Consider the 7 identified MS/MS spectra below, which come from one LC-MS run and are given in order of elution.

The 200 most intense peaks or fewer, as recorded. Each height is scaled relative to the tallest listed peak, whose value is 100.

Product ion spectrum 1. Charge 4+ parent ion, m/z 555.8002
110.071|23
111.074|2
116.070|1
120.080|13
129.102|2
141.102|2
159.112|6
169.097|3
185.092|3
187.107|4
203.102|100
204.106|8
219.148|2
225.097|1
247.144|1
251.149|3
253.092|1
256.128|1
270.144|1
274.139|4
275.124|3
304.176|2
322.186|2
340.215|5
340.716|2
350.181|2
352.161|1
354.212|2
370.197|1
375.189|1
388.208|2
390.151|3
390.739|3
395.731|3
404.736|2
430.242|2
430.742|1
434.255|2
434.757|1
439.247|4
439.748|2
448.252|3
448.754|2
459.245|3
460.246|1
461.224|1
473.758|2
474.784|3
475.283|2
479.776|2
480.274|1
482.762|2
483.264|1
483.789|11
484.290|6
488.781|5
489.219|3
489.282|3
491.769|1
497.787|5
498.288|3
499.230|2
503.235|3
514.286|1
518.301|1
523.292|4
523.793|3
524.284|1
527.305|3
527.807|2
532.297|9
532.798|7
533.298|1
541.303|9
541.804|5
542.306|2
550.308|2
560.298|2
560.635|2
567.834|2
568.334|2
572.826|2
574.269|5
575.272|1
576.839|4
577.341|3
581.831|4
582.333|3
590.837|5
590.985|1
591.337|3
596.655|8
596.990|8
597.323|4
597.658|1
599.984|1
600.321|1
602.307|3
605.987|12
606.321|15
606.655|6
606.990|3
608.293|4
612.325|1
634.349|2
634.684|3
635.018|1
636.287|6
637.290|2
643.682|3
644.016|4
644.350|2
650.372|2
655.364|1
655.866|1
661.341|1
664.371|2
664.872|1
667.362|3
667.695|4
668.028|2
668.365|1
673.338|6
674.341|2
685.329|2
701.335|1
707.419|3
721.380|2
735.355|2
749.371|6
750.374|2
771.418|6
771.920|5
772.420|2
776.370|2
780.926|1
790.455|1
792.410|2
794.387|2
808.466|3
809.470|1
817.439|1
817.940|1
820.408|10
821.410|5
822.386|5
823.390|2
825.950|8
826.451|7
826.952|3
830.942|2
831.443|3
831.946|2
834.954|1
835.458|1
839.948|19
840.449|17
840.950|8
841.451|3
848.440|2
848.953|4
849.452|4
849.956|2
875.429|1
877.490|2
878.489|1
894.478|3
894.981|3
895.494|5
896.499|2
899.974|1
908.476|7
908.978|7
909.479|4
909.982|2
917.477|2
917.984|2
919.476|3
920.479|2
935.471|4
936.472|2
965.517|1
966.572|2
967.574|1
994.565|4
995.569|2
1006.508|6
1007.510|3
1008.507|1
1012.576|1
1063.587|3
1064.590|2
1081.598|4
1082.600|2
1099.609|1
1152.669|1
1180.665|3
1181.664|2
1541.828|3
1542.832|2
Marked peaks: 203.102: y(2)+, 274.139: y(3)+, 524.284: y(5)+, 661.341: y(6)+, 776.370: y(7)+, 875.429: y(8)+, 1012.576: b(9)+, 1099.609: b(10)+, 550.308: b(10)++, 848.953: b(15)++, 917.477: b(16)++, 185.092: y(2)-H2O+, 256.128: y(3)-H2O+, 169.097: b(3)-H2O++, 247.144: b(4)-H2O++, 707.419: b(6)-H2O+, 354.212: b(6)-H2O++, 808.466: b(7)-H2O+, 404.736: b(7)-H2O++, 895.494: b(8)-H2O+, 448.252: b(8)-H2O++, 994.565: b(9)-H2O+, 497.787: b(9)-H2O++, 1081.598: b(10)-H2O+, 541.303: b(10)-H2O++, 1180.665: b(11)-H2O+, 590.837: b(11)-H2O++, 664.371: b(12)-H2O++, 1541.828: b(14)-H2O+, 771.418: b(14)-H2O++, 839.948: b(15)-H2O++, 908.476: b(16)-H2O++, 965.517: b(17)-NH3++, 159.112: int(SV-CO), 187.107: int(SV), 225.097: int(DH-CO), 251.149: int(HL), 253.092: int(DH), 275.124: int(HH), 322.186: int(HLA), 352.161: int(VDH), 375.189: int(TSVS), 388.208: int(HHL), 390.151: int(DHH), 459.245: int(HHLA), 489.219: int(VDHH), 499.230: int(FVDH), 503.235: int(DHHL), 110.071: immonium H, 120.080: immonium F, 111.074: immonium H isotope, 204.106: y(2)+ isotope, 448.754: b(8)-H2O++ isotope, 460.246: int(HHLA) isotope, 498.288: b(9)-H2O++ isotope, 541.804: b(10)-H2O++ isotope, 542.306: b(10)-H2O++ 2nd isotope, 591.337: b(11)-H2O++ isotope, 664.872: b(12)-H2O++ isotope, 771.920: b(14)-H2O++ isotope, 772.420: b(14)-H2O++ 2nd isotope, 809.470: b(7)-H2O+ isotope, 840.449: b(15)-H2O++ isotope, 840.950: b(15)-H2O++ 2nd isotope, 841.451: b(15)-H2O++ 3rd isotope, 849.452: b(15)++ isotope, 849.956: b(15)++ 2nd isotope, 896.499: b(8)-H2O+ isotope, 908.978: b(16)-H2O++ isotope, 909.479: b(16)-H2O++ 2nd isotope, 909.982: b(16)-H2O++ 3rd isotope, 917.984: b(16)++ isotope, 995.569: b(9)-H2O+ isotope, 1082.600: b(10)-H2O+ isotope, 1181.664: b(11)-H2O+ isotope, 1542.832: b(14)-H2O+ isotope
Peptide matches:
1) EPKRTLTSVSVFVDHHLAPS (confidence 0.90)
Bond coverage: 9 of 19; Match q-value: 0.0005; Measured neutral mass: 2219.172 Da

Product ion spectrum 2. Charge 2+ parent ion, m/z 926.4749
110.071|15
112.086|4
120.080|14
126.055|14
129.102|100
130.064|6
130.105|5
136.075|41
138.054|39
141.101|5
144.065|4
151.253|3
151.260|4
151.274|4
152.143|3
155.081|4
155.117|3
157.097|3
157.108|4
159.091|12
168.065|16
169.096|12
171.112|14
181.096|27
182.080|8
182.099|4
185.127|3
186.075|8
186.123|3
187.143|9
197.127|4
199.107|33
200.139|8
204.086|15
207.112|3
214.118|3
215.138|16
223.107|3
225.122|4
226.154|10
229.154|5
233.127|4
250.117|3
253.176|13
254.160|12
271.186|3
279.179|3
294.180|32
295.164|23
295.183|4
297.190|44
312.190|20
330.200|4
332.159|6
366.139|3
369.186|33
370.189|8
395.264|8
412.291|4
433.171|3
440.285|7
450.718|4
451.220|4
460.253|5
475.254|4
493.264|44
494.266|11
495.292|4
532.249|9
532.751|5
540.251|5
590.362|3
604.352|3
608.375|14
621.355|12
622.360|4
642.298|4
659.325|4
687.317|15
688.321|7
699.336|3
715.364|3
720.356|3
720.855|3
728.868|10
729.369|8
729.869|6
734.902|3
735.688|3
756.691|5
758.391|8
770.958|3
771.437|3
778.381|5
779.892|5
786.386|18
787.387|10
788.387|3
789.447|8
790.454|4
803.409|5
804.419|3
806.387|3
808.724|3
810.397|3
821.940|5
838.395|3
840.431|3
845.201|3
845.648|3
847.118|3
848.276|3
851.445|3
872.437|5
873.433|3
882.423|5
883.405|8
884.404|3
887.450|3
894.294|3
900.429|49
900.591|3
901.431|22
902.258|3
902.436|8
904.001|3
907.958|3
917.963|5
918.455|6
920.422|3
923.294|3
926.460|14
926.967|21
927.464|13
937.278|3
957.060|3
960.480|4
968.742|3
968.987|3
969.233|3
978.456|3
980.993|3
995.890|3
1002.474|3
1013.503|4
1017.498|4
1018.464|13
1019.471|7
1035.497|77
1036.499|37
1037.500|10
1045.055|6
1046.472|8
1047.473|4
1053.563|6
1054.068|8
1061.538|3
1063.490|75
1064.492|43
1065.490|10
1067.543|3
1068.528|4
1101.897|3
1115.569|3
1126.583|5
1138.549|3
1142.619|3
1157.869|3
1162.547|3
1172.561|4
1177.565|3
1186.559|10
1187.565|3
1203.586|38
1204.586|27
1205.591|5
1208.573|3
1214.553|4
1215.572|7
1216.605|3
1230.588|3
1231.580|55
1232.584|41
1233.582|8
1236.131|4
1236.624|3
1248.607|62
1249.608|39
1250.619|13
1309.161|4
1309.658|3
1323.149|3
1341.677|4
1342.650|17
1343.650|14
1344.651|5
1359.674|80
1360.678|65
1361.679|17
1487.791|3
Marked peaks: 182.080: y(1)+, 295.164: y(2)+, 493.264: y(4)+, 621.355: y(5)+, 789.447: y(7)+, 254.160: b(2)+, 369.186: b(3)+, 540.251: b(5)+, 687.317: b(6)+, 786.386: b(7)+, 900.429: b(8)+, 450.718: b(8)++, 1063.490: b(9)+, 532.249: b(9)++, 1231.580: b(11)+, 1359.674: b(12)+, 728.868: b(13)++, 475.254: y(4)-H2O+, 771.437: y(7)-H2O+, 882.423: b(8)-H2O+, 883.405: b(8)-NH3+, 1046.472: b(9)-NH3+, 1214.553: b(11)-NH3+, 1342.650: b(12)-NH3+, 720.356: b(13)-NH3++, 659.325: a(6)+, 758.391: a(7)+, 872.437: a(8)+, 1035.497: a(9)+, 1203.586: a(11)+, 917.963: precursor-NH3++, 294.180: int(PTL-H2O), 297.190: int(PAK), 312.190: int(PTL), 332.159: int(YPA), 440.285: int(KPTL), 460.253: int(YPAK), 495.292: int(PAKPT), 608.375: int(PAKPTL), 112.086: immonium R-NH3, 120.080: immonium F, 136.075: immonium Y, 295.183: int(PTL-H2O) isotope, 370.189: b(3)+ isotope, 451.220: b(8)++ isotope, 494.266: y(4)+ isotope, 532.751: b(9)++ isotope, 622.360: y(5)+ isotope, 688.321: b(6)+ isotope, 720.855: b(13)-NH3++ isotope, 729.369: b(13)++ isotope, 729.869: b(13)++ 2nd isotope, 787.387: b(7)+ isotope, 788.387: b(7)+ 2nd isotope, 790.454: y(7)+ isotope, 873.433: a(8)+ isotope, 884.404: b(8)-NH3+ isotope, 901.431: b(8)+ isotope, 902.436: b(8)+ 2nd isotope, 1036.499: a(9)+ isotope, 1037.500: a(9)+ 2nd isotope, 1047.473: b(9)-NH3+ isotope, 1064.492: b(9)+ isotope, 1065.490: b(9)+ 2nd isotope, 1204.586: a(11)+ isotope, 1205.591: a(11)+ 2nd isotope, 1232.584: b(11)+ isotope, 1233.582: b(11)+ 2nd isotope, 1343.650: b(12)-NH3+ isotope, 1344.651: b(12)-NH3+ 2nd isotope, 1360.678: b(12)+ isotope, 1361.679: b(12)+ 2nd isotope
Peptide matches:
1) RPDNGFVNYPAKPTLY (confidence 0.99)
Bond coverage: 12 of 15; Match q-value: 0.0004; Measured neutral mass: 1850.935 Da

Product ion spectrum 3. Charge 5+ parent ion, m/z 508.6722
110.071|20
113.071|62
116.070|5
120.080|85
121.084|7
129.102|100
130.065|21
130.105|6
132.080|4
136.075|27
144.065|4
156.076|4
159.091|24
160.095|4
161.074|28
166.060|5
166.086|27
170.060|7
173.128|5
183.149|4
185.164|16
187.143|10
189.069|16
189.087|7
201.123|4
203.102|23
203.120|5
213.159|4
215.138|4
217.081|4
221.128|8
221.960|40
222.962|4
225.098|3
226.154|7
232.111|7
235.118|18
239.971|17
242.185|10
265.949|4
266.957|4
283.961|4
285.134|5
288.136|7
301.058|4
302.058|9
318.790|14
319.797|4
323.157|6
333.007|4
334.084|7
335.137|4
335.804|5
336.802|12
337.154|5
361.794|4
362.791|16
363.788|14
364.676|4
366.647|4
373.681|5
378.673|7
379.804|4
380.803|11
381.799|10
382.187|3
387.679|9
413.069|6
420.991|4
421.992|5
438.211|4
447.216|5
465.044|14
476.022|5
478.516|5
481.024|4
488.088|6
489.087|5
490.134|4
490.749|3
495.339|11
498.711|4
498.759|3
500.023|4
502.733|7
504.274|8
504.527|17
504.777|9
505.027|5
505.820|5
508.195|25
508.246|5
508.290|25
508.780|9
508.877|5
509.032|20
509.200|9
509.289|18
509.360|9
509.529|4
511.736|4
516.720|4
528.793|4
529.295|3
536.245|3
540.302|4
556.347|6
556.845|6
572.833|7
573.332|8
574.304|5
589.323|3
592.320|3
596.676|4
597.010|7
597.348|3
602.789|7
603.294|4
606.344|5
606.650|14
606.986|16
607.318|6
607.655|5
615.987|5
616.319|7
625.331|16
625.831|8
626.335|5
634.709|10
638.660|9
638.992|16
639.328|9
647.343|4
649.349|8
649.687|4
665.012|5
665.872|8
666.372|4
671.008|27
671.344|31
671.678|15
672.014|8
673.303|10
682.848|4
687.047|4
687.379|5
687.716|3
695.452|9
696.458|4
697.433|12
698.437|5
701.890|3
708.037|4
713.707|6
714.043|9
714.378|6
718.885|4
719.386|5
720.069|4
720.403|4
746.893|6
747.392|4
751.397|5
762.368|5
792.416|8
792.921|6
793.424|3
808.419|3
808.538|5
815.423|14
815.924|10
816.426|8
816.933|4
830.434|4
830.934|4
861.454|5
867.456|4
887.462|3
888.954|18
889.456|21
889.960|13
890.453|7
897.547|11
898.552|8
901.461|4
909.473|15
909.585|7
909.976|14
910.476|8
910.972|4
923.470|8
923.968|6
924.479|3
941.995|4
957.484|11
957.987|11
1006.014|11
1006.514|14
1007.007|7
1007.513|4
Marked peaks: 166.086: y(1)+, 625.331: y(9)++, 682.848: y(10)++, 746.893: y(11)++, 815.423: y(12)++, 888.954: y(13)++, 957.484: y(14)++, 638.660: y(14)+++, 1006.014: y(15)++, 671.008: y(15)+++, 713.707: y(16)+++, 751.397: y(17)+++, 189.069: b(2)+, 288.136: b(3)+, 616.319: y(9)-H2O++, 161.074: a(2)+, 382.187: int(PHF), 647.343: int(PHFHK), 762.368: int(PHFHKD), 110.071: immonium H, 120.080: immonium F, 159.091: immonium W, 121.084: immonium F isotope, 160.095: immonium W isotope, 625.831: y(9)++ isotope, 626.335: y(9)++ 2nd isotope, 638.992: y(14)+++ isotope, 639.328: y(14)+++ 2nd isotope, 671.344: y(15)+++ isotope, 671.678: y(15)+++ 2nd isotope, 672.014: y(15)+++ 3rd isotope, 714.043: y(16)+++ isotope, 714.378: y(16)+++ 2nd isotope, 747.392: y(11)++ isotope, 815.924: y(12)++ isotope, 816.426: y(12)++ 2nd isotope, 816.933: y(12)++ 3rd isotope, 889.456: y(13)++ isotope, 889.960: y(13)++ 2nd isotope, 957.987: y(14)++ isotope, 1006.514: y(15)++ isotope, 1007.007: y(15)++ 2nd isotope, 1007.513: y(15)++ 3rd isotope
Peptide matches:
1) GMVLKPHFHKDWQRRVATWF (confidence 0.99)
Bond coverage: 11 of 19; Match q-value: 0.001; Measured neutral mass: 2538.325 Da

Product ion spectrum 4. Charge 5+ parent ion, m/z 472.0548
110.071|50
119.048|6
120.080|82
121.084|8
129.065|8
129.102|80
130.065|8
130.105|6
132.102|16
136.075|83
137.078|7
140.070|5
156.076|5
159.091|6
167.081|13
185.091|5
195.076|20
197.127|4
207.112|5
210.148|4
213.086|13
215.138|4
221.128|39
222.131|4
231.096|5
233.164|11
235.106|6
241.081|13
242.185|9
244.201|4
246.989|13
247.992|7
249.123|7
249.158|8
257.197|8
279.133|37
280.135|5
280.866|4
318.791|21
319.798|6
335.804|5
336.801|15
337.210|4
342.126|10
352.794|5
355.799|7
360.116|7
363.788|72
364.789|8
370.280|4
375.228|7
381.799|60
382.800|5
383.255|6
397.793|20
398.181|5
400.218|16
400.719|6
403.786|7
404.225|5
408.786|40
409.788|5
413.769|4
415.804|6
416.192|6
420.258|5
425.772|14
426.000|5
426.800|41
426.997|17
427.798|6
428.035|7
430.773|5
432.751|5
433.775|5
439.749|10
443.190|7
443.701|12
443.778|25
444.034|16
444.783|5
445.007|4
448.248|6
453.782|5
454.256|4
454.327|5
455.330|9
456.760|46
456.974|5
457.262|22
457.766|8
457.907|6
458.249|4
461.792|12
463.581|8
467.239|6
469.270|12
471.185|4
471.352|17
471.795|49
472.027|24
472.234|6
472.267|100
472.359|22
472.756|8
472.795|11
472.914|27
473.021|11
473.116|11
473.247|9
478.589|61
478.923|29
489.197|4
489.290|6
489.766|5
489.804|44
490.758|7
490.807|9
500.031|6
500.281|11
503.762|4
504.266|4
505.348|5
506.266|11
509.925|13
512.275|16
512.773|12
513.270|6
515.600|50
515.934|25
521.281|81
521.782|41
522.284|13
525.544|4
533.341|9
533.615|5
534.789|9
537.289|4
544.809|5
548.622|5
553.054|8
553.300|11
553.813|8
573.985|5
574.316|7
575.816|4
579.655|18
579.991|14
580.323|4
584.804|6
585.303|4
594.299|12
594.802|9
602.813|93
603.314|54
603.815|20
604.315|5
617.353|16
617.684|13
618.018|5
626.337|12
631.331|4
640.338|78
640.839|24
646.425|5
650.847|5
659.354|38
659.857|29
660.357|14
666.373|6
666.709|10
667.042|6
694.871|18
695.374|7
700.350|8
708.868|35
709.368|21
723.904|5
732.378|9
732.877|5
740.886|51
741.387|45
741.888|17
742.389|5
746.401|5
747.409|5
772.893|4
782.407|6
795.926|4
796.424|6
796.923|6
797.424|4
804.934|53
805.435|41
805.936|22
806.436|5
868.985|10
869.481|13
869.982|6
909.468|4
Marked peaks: 279.133: y(2)+, 416.192: y(3)+, 400.218: y(6)++, 456.760: y(7)++, 521.281: y(8)++, 602.813: y(9)++, 659.354: y(10)++, 740.886: y(11)++, 804.934: y(12)++, 868.985: y(13)++, 579.655: y(13)+++, 617.353: y(14)+++, 666.373: y(15)+++, 398.181: y(3)-H2O+, 782.407: y(6)-NH3+, 448.248: y(7)-NH3++, 512.275: y(8)-H2O++, 594.299: y(9)-NH3++, 650.847: y(10)-NH3++, 732.378: y(11)-NH3++, 795.926: y(12)-H2O++, 796.424: y(12)-NH3++, 241.081: b(2)-H2O+, 342.126: b(3)-H2O+, 489.197: b(4)-H2O+, 231.096: a(2)+, 370.280: int(LKK), 420.258: int(KKY), 533.341: int(LKKY), 110.071: immonium H, 120.080: immonium F, 136.075: immonium Y, 121.084: immonium F isotope, 137.078: immonium Y isotope, 280.135: y(2)+ isotope, 400.719: y(6)++ isotope, 457.262: y(7)++ isotope, 457.766: y(7)++ 2nd isotope, 512.773: y(8)-H2O++ isotope, 521.782: y(8)++ isotope, 522.284: y(8)++ 2nd isotope, 579.991: y(13)+++ isotope, 580.323: y(13)+++ 2nd isotope, 594.802: y(9)-NH3++ isotope, 603.314: y(9)++ isotope, 603.815: y(9)++ 2nd isotope, 604.315: y(9)++ 3rd isotope, 617.684: y(14)+++ isotope, 618.018: y(14)+++ 2nd isotope, 659.857: y(10)++ isotope, 660.357: y(10)++ 2nd isotope, 666.709: y(15)+++ isotope, 667.042: y(15)+++ 2nd isotope, 732.877: y(11)-NH3++ isotope, 741.387: y(11)++ isotope, 741.888: y(11)++ 2nd isotope, 742.389: y(11)++ 3rd isotope, 796.923: y(12)-NH3++ isotope, 797.424: y(12)-NH3++ 2nd isotope, 805.435: y(12)++ isotope, 805.936: y(12)++ 2nd isotope, 806.436: y(12)++ 3rd isotope, 869.481: y(13)++ isotope, 869.982: y(13)++ 2nd isotope
Peptide matches:
1) EETFLKKYLYEIARRHPY (confidence 0.99)
Bond coverage: 12 of 17; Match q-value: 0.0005; Measured neutral mass: 2355.238 Da

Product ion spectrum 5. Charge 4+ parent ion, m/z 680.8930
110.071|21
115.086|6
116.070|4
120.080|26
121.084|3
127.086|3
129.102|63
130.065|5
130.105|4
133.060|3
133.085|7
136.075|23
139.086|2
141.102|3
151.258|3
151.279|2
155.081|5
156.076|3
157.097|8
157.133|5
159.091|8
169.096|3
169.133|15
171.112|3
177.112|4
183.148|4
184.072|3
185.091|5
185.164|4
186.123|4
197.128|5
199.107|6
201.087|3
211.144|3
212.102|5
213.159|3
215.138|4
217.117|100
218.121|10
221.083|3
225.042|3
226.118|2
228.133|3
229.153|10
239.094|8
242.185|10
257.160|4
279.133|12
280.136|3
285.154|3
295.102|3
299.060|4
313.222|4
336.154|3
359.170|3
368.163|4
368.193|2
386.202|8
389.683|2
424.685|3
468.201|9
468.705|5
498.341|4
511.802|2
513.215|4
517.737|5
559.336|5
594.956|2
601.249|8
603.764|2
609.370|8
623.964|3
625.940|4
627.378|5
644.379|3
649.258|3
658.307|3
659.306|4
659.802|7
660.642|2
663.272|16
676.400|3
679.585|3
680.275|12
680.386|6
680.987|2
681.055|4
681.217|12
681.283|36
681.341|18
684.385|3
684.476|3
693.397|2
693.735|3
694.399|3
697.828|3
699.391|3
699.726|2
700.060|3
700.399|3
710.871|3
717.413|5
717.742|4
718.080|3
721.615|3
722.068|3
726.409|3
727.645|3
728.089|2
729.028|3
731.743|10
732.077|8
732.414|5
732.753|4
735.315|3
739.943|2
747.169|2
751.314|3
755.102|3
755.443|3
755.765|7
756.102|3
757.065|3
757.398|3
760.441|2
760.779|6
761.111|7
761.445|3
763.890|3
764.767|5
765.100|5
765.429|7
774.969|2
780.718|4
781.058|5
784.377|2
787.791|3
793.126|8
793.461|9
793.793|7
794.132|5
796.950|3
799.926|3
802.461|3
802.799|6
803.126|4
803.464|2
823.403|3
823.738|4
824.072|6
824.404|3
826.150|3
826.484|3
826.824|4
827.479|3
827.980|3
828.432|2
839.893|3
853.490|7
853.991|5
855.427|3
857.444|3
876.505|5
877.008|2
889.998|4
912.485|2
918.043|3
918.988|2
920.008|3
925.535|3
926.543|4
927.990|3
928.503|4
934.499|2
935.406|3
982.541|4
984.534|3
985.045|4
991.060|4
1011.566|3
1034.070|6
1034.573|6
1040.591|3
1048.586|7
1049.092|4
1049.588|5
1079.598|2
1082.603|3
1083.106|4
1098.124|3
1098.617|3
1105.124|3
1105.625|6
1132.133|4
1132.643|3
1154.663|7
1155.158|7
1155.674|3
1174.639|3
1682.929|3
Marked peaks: 217.117: y(2)+, 242.185: b(2)+, 313.222: b(3)+, 498.341: b(5)+, 627.378: b(6)+, 511.802: b(10)++, 853.490: b(15)++, 991.060: b(17)++, 1048.586: b(18)++, 699.391: b(18)+++, 1105.124: b(19)++, 1154.663: b(20)++, 802.461: b(21)+++, 199.107: y(2)-H2O+, 177.112: b(4)-NH3++, 609.370: b(6)-H2O+, 559.336: b(11)-H2O++, 982.541: b(17)-NH3++, 257.160: int(KAG), 386.202: int(AGKE), 120.080: immonium F, 159.091: immonium W, 121.084: immonium F isotope, 218.121: y(2)+ isotope, 699.726: b(18)+++ isotope, 700.060: b(18)+++ 2nd isotope, 700.399: b(18)+++ 3rd isotope, 802.799: b(21)+++ isotope, 853.991: b(15)++ isotope, 1049.092: b(18)++ isotope, 1049.588: b(18)++ 2nd isotope, 1105.625: b(19)++ isotope, 1155.158: b(20)++ isotope
Peptide matches:
1) LKAGKEPGLQIWRVEKFDLVPVPT (confidence 0.90)
Bond coverage: 12 of 23; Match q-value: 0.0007; Measured neutral mass: 2719.543 Da

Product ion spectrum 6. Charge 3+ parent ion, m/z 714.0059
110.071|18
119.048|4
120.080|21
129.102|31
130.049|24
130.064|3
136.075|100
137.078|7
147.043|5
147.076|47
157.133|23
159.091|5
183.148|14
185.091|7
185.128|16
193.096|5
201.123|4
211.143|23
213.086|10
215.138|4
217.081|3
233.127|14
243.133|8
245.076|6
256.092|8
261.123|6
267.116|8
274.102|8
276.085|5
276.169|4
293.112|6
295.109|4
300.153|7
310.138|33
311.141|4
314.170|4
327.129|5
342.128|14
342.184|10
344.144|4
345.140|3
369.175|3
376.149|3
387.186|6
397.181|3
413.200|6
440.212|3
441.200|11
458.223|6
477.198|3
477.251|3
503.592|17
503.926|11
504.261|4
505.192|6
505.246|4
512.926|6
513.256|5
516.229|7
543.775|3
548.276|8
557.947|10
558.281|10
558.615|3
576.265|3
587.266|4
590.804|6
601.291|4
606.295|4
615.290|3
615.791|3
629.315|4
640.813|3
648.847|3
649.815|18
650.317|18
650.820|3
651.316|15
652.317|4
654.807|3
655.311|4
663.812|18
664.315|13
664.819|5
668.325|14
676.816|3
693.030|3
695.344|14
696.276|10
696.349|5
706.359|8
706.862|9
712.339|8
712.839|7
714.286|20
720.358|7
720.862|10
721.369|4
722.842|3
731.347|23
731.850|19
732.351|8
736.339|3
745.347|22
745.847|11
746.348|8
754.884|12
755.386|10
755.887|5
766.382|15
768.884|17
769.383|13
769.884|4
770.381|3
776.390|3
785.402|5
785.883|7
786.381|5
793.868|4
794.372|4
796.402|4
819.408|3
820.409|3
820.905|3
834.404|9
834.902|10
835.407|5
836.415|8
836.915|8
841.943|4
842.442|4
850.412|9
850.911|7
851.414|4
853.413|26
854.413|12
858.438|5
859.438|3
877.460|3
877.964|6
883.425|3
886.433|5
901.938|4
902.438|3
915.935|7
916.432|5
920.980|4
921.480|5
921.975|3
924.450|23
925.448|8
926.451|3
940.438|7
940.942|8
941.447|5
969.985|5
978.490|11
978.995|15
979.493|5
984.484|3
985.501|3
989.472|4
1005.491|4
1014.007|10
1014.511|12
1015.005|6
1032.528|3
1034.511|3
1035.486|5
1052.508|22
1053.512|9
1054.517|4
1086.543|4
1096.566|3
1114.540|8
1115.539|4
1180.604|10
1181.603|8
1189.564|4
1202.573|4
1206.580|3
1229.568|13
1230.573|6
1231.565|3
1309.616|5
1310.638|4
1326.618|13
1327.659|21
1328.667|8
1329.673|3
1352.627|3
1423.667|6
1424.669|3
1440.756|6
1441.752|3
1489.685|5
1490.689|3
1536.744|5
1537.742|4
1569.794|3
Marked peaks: 147.076: y(1)+, 310.138: y(2)+, 1309.616: y(10)+, 655.311: y(10)++, 1423.667: y(11)+, 712.339: y(11)++, 1536.744: y(12)+, 768.884: y(12)++, 940.438: y(15)++, 261.123: b(2)+, 376.149: b(3)+, 505.192: b(4)+, 1352.627: b(11)+, 676.816: b(11)++, 1489.685: b(12)+, 745.347: b(12)++, 793.868: b(13)++, 850.412: b(14)++, 915.935: b(15)++, 130.049: y(1)-NH3+, 293.112: y(2)-NH3+, 736.339: b(12)-H2O++, 233.127: a(2)+, 477.198: a(4)+, 342.128: int(PDE), 342.184: int(PLM), 344.144: int(DEV), 441.200: int(PDEV), 505.246: int(PLMY), 668.325: int(PDEVIN), 110.071: immonium H, 120.080: immonium F, 136.075: immonium Y, 137.078: immonium Y isotope, 311.141: y(2)+ isotope, 712.839: y(11)++ isotope, 745.847: b(12)++ isotope, 746.348: b(12)++ 2nd isotope, 769.383: y(12)++ isotope, 769.884: y(12)++ 2nd isotope, 770.381: y(12)++ 3rd isotope, 794.372: b(13)++ isotope, 850.911: b(14)++ isotope, 851.414: b(14)++ 2nd isotope, 916.432: b(15)++ isotope, 940.942: y(15)++ isotope, 941.447: y(15)++ 2nd isotope, 1424.669: y(11)+ isotope, 1490.689: b(12)+ isotope, 1537.742: y(12)+ isotope
Peptide matches:
1) YPDEVINFMRSHPLMYQ (confidence 0.99)
Bond coverage: 12 of 16; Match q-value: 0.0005; Measured neutral mass: 2138.996 Da

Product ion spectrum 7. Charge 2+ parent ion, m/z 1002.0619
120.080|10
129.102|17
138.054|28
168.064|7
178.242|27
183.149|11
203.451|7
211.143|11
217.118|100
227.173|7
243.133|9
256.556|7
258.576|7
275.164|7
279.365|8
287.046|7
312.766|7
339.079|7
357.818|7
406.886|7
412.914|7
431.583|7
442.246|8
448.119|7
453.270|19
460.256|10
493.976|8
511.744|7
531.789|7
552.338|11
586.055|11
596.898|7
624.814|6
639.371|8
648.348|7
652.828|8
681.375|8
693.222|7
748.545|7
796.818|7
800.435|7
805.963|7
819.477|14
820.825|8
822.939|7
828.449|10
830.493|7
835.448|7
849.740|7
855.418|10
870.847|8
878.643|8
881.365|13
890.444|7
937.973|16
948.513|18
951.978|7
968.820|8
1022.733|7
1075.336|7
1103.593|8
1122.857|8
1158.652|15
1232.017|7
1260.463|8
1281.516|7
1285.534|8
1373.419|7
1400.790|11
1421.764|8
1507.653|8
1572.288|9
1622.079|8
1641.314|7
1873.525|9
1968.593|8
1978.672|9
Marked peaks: 217.118: y(2)+, 460.256: b(4)+, 819.477: b(7)+, 948.513: b(8)+, 1158.652: b(10)+, 1400.790: b(12)+, 442.246: b(4)-H2O+, 828.449: b(15)-H2O++, 453.270: int(EPIL), 552.338: int(PILEV), 639.371: int(PILEVS), 120.080: immonium F
Peptide matches:
1) ISKMLFVEPILEVSSLPT (confidence 0.90)
Bond coverage: 6 of 17; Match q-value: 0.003; Measured neutral mass: 2002.109 Da

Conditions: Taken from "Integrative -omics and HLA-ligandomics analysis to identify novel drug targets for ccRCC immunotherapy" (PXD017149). This one is from Homo sapiens. Sample conditions: material: tumor tissue; clinical group: clear cell renal cell carcinoma; extract: HLA class II peptides (Tü39 and L243 immunoprecipitation). Digestion: none; peptides measured without protease treatment. MS2 spectra: HCD, acquired on LTQ Orbitrap.